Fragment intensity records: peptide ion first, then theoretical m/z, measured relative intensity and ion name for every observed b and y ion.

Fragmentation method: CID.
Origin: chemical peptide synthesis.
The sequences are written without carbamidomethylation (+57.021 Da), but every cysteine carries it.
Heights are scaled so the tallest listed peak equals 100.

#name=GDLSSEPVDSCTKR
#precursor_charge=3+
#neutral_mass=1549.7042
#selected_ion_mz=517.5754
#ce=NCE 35
# mz Abundance assignment
173.056 4 b2
175.119 1 y1
286.140 12 b3
303.214 1 y2
326.166 5 y5^2
373.172 12 b4
404.262 1 y3
433.213 1 y7^2
460.204 65 b5
481.740 20 y8^2
546.261 14 y9^2
564.292 1 y4
589.246 2 b6
589.777 100 y10^2
633.293 92 y11^2
651.324 3 y5
686.299 1 b7
688.804 1 b13^2
689.835 56 y12^2
747.349 1 y13^2
766.351 1 y6
785.368 1 b8
865.420 1 y7
900.395 1 b9
962.472 1 y8

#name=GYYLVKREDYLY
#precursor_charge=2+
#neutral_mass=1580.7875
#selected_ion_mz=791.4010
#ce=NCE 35
# mz Abundance assignment
295.165 6 y2
362.705 1 b6^2
384.155 58 b3
429.703 1 y6^2
440.756 2 b7^2
458.229 5 y3
497.239 30 b4
505.277 5 b8^2
543.285 2 y8^2
562.790 33 b9^2
573.255 1 y4
596.308 24 b5
599.827 10 y9^2
644.322 27 b10^2
681.359 22 y10^2
700.864 100 b11^2
702.298 3 y5
724.403 3 b6
762.890 3 y11^2
858.399 33 y6
880.504 12 b7
986.494 47 y7
1009.547 12 b8
1085.563 33 y8
1124.573 50 b9
1198.647 13 y9
1287.637 10 b10
1361.710 4 y10
1400.721 2 b11

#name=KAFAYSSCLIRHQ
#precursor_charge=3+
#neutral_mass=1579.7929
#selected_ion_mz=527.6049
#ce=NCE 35
# mz Abundance assignment
147.076 1 y1
174.108 1 b3^2
200.139 1 b2
220.622 1 y3^2
277.164 2 y4^2
284.135 4 y2
291.158 1 b5^2
333.706 2 y5^2
334.674 1 b6^2
347.208 1 b3
378.190 1 b7^2
413.721 3 y6^2
418.245 3 b4
440.236 15 y3
457.237 3 y7^2
458.205 3 b8^2
500.753 12 y8^2
553.320 12 y4
571.289 1 b10^2
581.308 3 b5
582.285 13 y9^2
617.803 9 y10^2
649.340 10 b11^2
666.405 8 y5
668.340 5 b6
691.338 56 y11^2
726.856 100 y12^2
755.372 3 b7
826.435 3 y6
913.467 2 y7
915.403 2 b8
1000.499 2 y8
1028.487 1 b9
1141.571 1 b10
1163.563 1 y9
1234.600 1 y10
1297.672 1 b11

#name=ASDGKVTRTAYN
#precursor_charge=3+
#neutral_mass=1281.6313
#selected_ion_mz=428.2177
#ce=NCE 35
# mz Abundance assignment
133.061 9 y1
159.076 25 b2
230.114 1 b5^2
274.103 2 b3
279.648 2 b6^2
296.124 5 y2
330.172 2 b7^2
331.125 1 b4
363.182 2 y6^2
367.161 1 y3
408.222 7 b8^2
458.746 3 b9^2
459.220 3 b5
468.209 1 y4
494.265 30 b10^2
505.275 11 y9^2
558.288 3 b6
562.788 100 y10^2
575.796 84 b11^2
606.304 26 y11^2
624.310 1 y5
725.358 1 y6
824.426 1 y7

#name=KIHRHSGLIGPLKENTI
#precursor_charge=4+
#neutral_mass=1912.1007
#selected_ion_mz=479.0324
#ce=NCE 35
# mz Abundance assignment
179.120 1 b4^3
190.126 1 b3^2
233.150 8 y2
242.186 3 b2
268.177 1 b4^2
272.824 1 b7^3
302.669 1 y5^2
336.706 4 b5^2
347.193 2 y3
348.214 18 b9^3
359.211 1 y6^2
367.221 1 b10^3
379.245 3 b3
380.222 4 b6^2
407.737 56 y7^2
408.733 8 b7^2
436.248 33 y8^2
437.267 55 b12^3
460.261 9 y13^3
465.275 70 b8^2
479.965 1 b13^3
492.790 1 y9^2
521.817 100 b9^2
535.346 2 b4
577.843 2 y11^2
594.676 24 b16^3
598.854 12 b11^2
604.330 37 y5
621.359 1 y12^2
655.396 34 b12^2
672.405 1 b5
689.888 1 y13^2
717.414 13 y6
719.444 5 b13^2
759.437 1 b6
783.965 1 b14^2
814.467 4 y7
816.459 1 b7
836.468 1 y15^2
840.986 1 b15^2
871.488 2 y8
929.543 1 b8
1042.627 1 b9

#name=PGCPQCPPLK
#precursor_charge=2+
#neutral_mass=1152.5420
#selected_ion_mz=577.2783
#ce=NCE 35
# mz Abundance assignment
260.197 1 y2
315.112 42 b3
357.250 2 y3
371.699 1 y6^2
412.165 1 b4
420.226 8 y7^2
454.302 24 y4
500.241 44 y8^2
528.752 2 y9^2
540.224 5 b5
614.333 9 y5
700.254 14 b6
742.392 3 y6
797.307 3 b7
839.444 100 y7
894.360 1 b8
999.475 4 y8
1007.444 10 b9
1056.496 8 y9

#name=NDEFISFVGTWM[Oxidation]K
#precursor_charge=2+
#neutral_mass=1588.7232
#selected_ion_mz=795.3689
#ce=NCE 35
# mz Abundance assignment
230.077 3 b2
294.148 3 y2
359.120 10 b3
369.186 1 y6^2
480.228 14 y3
486.236 2 y8^2
506.188 25 b4
581.275 27 y4
616.313 3 y10^2
619.272 27 b5
638.297 85 y5
680.834 5 y11^2
706.304 11 b6
737.365 44 y6
738.347 19 y12^2
853.373 7 b7
884.433 22 y7
952.441 44 b8
971.466 100 y8
1009.463 16 b9
1084.550 35 y9
1110.510 7 b10
1231.618 22 y10
1296.589 3 b11
1360.661 3 y11
1443.625 8 b12

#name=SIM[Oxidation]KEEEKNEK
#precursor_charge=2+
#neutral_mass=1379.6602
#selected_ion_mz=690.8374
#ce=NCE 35
# mz Abundance assignment
201.123 2 b2
276.155 19 y2
348.159 12 b3
390.198 36 y3
453.214 1 y7^2
476.254 7 b4
518.293 62 y4
553.263 2 b9^2
590.779 100 y9^2
605.296 18 b5
617.785 22 b10^2
647.321 55 y10^2
647.336 55 y5
734.339 21 b6
776.378 36 y6
863.382 49 b7
905.421 73 y7
991.477 18 b8
1033.516 37 y8
1105.519 6 b9
1180.551 8 y9
1234.562 14 b10

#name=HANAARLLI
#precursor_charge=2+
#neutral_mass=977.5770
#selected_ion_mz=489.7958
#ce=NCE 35
# mz Abundance assignment
209.103 48 b2
233.114 1 b5^2
245.186 2 y2
311.164 9 b6^2
323.146 5 b3
358.270 1 y3
367.706 18 b7^2
394.183 6 b4
421.266 1 y8^2
424.248 87 b8^2
465.220 2 b5
514.371 3 y4
585.408 13 y5
621.322 2 b6
656.445 25 y6
734.406 5 b7
770.488 100 y7
841.525 43 y8
847.490 3 b8

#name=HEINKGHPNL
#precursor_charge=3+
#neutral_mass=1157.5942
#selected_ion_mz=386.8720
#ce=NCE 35
# mz Abundance assignment
132.102 2 y1
134.058 1 b2^2
246.145 2 y2
247.622 1 b4^2
267.109 6 b2
340.180 1 b6^2
343.198 100 y3
408.709 79 b7^2
446.754 4 y8^2
457.236 2 b8^2
480.257 8 y4
494.236 2 b4
511.275 3 y9^2
514.257 53 b9^2
537.278 6 y5
665.373 1 y6
679.352 2 b6
779.416 1 y7
816.411 1 b7